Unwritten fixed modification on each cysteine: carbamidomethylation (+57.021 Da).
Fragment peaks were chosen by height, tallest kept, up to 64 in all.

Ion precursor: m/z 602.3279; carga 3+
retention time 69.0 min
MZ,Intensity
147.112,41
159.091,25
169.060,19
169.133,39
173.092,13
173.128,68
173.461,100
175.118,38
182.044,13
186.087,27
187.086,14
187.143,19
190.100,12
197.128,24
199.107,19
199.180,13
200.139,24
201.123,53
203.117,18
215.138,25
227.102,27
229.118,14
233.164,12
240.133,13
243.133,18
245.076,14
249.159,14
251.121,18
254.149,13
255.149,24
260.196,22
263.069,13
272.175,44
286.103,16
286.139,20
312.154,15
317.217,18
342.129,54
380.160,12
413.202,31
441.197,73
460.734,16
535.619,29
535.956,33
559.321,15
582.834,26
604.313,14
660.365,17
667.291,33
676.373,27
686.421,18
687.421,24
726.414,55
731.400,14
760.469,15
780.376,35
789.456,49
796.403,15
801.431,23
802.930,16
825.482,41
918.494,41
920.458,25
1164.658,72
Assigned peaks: y1 +K = 147.112, y2 +L = 260.196, y3 2+ +L = 187.143, y6 +SEH = 726.414, y7 +V = 825.482, y10 +PEI = 1164.658, y10 2+ = 582.834, y14 2+ = 802.930, y14 3+ = 535.619, b2 +VT = 201.123, a2 = 173.128, internal-DVP = 312.154, internal-PED = 342.129, internal-PEDV = 441.197, internal-PEDVPE = 667.291, y14 3+ isotope = 535.956
Assignment: VTPEDVPEIVSEHLLK
Estimated confidence: 90%
Error: +0.0 ppm | Explained intensity: 37% | Bond coverage: 7 of 15 | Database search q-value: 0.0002

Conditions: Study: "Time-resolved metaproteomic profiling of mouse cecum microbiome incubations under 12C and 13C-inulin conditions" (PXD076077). The protein sample was treated with trypsin for digestion. Fragmentation was carried out by HCD, with Orbitrap Fusion as the instrument.